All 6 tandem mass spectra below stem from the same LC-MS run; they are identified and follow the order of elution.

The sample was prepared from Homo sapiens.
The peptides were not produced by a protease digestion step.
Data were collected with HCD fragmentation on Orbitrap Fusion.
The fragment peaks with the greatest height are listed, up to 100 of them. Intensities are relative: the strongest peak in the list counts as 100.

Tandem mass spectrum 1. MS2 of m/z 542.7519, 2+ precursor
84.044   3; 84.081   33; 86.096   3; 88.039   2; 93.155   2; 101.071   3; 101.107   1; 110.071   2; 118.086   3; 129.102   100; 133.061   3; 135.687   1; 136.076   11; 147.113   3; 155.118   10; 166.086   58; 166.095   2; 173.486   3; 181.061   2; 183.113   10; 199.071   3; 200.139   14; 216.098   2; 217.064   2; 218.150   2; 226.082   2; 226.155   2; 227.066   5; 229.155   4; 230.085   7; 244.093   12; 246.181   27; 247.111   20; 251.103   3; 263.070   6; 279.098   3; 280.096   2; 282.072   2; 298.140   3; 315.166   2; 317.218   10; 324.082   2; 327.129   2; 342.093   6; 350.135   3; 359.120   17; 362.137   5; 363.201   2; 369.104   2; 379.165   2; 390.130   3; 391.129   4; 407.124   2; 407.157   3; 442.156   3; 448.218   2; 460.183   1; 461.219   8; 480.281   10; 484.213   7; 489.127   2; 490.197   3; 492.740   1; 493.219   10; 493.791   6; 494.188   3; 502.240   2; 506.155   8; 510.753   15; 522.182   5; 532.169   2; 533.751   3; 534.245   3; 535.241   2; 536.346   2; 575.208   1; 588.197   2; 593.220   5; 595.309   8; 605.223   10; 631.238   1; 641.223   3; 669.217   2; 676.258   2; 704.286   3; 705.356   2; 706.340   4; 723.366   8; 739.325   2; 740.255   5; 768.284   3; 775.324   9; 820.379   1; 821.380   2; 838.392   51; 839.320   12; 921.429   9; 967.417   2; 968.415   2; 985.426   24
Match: VM[Oxidation]DQDYAKV, almost certain, 99%
Modified residues: oxidation on M2 | Theoretical neutral mass: 1083.4907 Da | Backbone bonds with an ion: 8 of 8
Peak annotations:
84.044  immonium Q-NH3
84.081  immonium K-NH3
88.039  immonium D
101.071  immonium Q
101.107  immonium K
118.086  y1
136.076  immonium Y
183.113  b2-CH4SO
229.155  y2-NH3
246.181  y2
247.111  b2
298.140  b3-CH4SO
317.218  y3
350.135  int DYA
359.120  int DQD
362.137  b3
363.201  int YAK
391.129  int M[Oxidation]DQ
407.157  int QDY
461.219  y8-CH4SO++
480.281  y4
484.213  b8++
490.197  b4
493.219  y8++
506.155  int M[Oxidation]DQD
510.753  parent-CH4SO++
522.182  int DQDY
533.751  parent-H2O++
534.245  parent-NH3++
588.197  b5-NH3
595.309  y5
605.223  b5
704.286  b6-CH4SO
705.356  y6-H2O
706.340  y6-NH3
723.366  y6
768.284  b6
775.324  b7-CH4SO
820.379  y7-H2O
838.392  y7
839.320  b7
921.429  y8-CH4SO
967.417  b8
985.426  y8

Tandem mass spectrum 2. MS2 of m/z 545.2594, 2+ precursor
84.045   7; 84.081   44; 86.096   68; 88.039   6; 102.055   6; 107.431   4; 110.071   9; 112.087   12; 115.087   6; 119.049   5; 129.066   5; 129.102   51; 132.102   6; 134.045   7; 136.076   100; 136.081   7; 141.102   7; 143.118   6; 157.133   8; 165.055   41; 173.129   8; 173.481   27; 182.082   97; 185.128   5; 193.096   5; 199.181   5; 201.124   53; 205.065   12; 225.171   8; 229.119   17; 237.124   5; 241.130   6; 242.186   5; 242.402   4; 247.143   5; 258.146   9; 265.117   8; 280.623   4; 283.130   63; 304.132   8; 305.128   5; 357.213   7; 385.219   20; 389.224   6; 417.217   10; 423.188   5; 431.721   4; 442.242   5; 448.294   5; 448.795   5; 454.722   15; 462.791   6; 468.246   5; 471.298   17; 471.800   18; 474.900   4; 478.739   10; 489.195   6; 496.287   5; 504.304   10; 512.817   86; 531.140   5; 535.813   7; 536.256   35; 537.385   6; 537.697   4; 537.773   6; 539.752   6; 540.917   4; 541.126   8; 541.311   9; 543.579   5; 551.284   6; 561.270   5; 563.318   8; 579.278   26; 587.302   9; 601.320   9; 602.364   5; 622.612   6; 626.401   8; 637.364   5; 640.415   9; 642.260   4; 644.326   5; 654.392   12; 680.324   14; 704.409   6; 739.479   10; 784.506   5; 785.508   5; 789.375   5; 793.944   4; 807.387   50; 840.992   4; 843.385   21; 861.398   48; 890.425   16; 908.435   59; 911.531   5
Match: DIKETGYTY, almost certain, 98%
Modified residues: none | Theoretical neutral mass: 1088.5026 Da | Backbone bonds with an ion: 6 of 8
Peak annotations:
84.045  immonium E-H2O
84.081  immonium K-NH3
86.096  immonium L/I
88.039  a1
102.055  immonium E
136.076  immonium Y
182.082  y1
201.124  a2
229.119  b2
242.186  int IK
258.146  int KE
265.117  y2-H2O
283.130  y2
357.213  b3
423.188  int TGYT
454.722  b8++
468.246  b4-H2O
478.739  y8-H2O++
536.256  parent-H2O++
587.302  b5
644.326  b6
789.375  b7-H2O
807.387  b7
843.385  y7-H2O
861.398  y7
890.425  b8-H2O
908.435  b8

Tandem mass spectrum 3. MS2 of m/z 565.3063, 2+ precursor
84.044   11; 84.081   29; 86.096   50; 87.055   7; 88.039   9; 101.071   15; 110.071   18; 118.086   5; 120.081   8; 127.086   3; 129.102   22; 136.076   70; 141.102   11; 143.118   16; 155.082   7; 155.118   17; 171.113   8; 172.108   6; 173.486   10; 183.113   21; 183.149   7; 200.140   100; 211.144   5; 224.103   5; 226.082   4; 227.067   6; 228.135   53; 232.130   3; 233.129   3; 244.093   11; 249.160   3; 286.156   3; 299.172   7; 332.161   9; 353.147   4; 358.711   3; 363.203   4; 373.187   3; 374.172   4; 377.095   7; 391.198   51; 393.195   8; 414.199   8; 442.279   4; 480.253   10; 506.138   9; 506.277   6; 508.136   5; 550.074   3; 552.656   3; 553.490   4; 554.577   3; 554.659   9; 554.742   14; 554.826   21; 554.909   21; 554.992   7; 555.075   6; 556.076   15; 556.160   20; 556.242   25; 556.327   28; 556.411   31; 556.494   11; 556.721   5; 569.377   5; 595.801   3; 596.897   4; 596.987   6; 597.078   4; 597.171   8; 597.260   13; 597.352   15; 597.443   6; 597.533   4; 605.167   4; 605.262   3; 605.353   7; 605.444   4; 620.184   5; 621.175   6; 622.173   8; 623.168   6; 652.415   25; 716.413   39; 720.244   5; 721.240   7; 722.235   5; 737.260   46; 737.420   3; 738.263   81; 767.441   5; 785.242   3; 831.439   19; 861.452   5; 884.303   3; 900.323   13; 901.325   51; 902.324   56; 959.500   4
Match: GLQDPIIARM[Oxidation], highly likely, 90%
Modified residues: oxidation on M10 | Theoretical neutral mass: 1128.5961 Da | Backbone bonds with an ion: 5 of 9
Peak annotations:
84.044  immonium Q-NH3
86.096  immonium L/I
88.039  immonium D
101.071  immonium Q
143.118  a2
171.113  b2
299.172  b3
358.711  y6++
393.195  y3
414.199  b4
442.279  y4-CH4SO
480.253  y8++
506.277  y4
652.415  y6-CH4SO
716.413  y6
737.420  b7
767.441  y7-CH4SO
831.439  y7
959.500  y8

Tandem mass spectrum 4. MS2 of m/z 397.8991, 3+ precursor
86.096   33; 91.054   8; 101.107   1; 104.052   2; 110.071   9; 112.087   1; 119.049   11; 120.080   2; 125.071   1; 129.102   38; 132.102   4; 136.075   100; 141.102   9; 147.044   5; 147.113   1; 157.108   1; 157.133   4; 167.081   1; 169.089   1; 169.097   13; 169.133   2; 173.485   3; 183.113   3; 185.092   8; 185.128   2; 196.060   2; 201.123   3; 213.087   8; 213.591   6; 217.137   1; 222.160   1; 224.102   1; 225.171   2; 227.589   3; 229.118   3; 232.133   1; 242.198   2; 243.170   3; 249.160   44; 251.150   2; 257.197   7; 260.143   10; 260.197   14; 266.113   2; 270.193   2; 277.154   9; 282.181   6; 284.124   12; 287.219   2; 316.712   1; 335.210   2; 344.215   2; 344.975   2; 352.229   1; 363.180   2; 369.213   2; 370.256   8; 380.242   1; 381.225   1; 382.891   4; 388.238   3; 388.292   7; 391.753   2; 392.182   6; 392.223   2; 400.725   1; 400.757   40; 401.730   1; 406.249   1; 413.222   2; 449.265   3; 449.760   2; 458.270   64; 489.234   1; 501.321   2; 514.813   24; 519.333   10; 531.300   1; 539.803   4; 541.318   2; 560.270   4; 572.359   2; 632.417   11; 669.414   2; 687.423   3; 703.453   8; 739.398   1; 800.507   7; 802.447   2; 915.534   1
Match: YIDPAIMKKL, almost certain, 99%
Modified residues: none | Theoretical neutral mass: 1190.6733 Da | Backbone bonds with an ion: 9 of 9
Peak annotations:
86.096  immonium L/I
101.107  immonium K
104.052  immonium M
132.102  y1
136.075  immonium Y
141.102  int PA-CO
157.133  int AI-CO
169.097  int PA
185.092  int DP-CO
185.128  int AI
201.123  int ID-CO
213.087  int DP
229.118  int ID
243.170  y2-NH3
249.160  a2
257.197  int KK
260.143  int MK
260.197  y2
277.154  b2
282.181  int PAI
284.124  int DPA
316.712  y5++
352.229  y6++
388.238  int MKK
388.292  y3
392.182  b3
392.223  parent-NH3+++
400.757  y7++
413.222  int PAIM
449.265  y8-H2O++
449.760  y8-NH3++
458.270  y8++
489.234  b4
501.321  y4-H2O
514.813  y9++
519.333  y4
541.318  int PAIMK
560.270  b5
632.417  y5
669.414  int PAIMKK
703.453  y6
800.507  y7
915.534  y8

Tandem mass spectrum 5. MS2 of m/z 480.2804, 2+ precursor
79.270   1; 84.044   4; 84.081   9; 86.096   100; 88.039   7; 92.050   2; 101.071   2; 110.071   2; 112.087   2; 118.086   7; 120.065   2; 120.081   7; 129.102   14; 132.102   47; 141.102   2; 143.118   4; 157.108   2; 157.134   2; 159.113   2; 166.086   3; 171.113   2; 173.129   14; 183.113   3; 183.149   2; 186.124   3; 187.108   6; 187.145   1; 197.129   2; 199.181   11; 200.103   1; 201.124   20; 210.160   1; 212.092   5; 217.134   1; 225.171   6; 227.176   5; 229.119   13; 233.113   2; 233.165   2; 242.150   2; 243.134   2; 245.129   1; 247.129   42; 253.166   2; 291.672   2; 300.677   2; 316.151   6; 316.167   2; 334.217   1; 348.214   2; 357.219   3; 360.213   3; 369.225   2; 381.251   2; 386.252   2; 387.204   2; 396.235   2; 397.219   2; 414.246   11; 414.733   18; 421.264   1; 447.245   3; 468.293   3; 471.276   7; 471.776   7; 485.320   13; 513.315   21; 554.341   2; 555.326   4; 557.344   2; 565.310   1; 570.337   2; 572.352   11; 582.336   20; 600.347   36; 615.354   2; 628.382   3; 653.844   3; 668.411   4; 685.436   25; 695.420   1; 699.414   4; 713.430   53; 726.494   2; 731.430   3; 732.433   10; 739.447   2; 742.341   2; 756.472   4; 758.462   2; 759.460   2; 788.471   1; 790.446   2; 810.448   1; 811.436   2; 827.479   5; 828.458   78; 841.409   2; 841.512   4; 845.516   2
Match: RLGSVSLDL, almost certain, 99%
Modified residues: none | Theoretical neutral mass: 958.5447 Da | Backbone bonds with an ion: 5 of 8
Peak annotations:
86.096  immonium L/I
88.039  immonium D
112.087  immonium R-NH3
132.102  y1
143.118  int LG-CO
159.113  int SV-CO
171.113  int LG
173.129  int SL-CO
183.113  int SL-H2O
187.108  int SV
201.124  int SL
229.119  y2-H2O
247.129  y2
253.166  b2-NH3
291.672  b6-H2O++
300.677  b6++
316.151  int SLD
348.214  b7-H2O++
357.219  b7++
360.213  y3
386.252  a4
396.235  b4-H2O
397.219  b4-NH3
414.246  b4
414.733  b8++
447.245  y4
471.276  parent-H2O++
471.776  parent-H2O++ isotope
485.320  a5
513.315  b5
572.352  a6
582.336  b6-H2O
600.347  b6
685.436  a7
695.420  b7-H2O
713.430  b7
810.448  b8-H2O
811.436  b8-NH3
828.458  b8

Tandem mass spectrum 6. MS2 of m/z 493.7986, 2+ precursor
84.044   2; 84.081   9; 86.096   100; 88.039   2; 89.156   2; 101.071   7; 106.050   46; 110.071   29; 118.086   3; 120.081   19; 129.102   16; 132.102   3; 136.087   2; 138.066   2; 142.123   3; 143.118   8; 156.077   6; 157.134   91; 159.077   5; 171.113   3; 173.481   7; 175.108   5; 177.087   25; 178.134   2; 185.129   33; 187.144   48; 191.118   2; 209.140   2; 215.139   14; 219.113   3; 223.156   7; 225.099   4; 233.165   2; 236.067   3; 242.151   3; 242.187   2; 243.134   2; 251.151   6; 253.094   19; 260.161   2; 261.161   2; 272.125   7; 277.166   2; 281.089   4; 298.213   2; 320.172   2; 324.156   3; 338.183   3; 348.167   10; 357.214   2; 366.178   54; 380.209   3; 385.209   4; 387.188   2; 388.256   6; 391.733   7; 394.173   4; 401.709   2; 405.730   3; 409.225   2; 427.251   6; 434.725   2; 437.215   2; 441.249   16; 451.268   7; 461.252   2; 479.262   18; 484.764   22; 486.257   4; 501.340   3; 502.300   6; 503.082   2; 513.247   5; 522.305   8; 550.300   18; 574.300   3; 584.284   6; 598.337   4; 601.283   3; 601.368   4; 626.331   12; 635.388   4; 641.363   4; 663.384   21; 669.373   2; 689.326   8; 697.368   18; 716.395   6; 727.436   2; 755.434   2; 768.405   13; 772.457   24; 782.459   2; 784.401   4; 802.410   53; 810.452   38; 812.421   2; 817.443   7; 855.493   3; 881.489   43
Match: TIGDVIKQL, almost certain, 99%
Modified residues: none | Theoretical neutral mass: 985.5808 Da | Backbone bonds with an ion: 6 of 8
Peak annotations:
84.044  immonium Q-NH3
84.081  immonium K-NH3
86.096  immonium L/I
88.039  immonium D
101.071  immonium Q
132.102  y1
187.144  a2
215.139  b2
242.151  y2-H2O
243.134  y2-NH3
260.161  y2
387.188  b4
388.256  y3
486.257  b5
501.340  y4
727.436  b7
755.434  y7-NH3
772.457  y7
855.493  b8
Probably co-isolated: AIIDHIFAS, 2+, precursor 493.77. Ions: y1 106.050, y2 177.087, b2 185.129, b3 298.213, y3 324.156, b5 550.300, y5 574.300, b6 663.384, y6 689.326, y7 802.410, b7 810.452, b8 881.489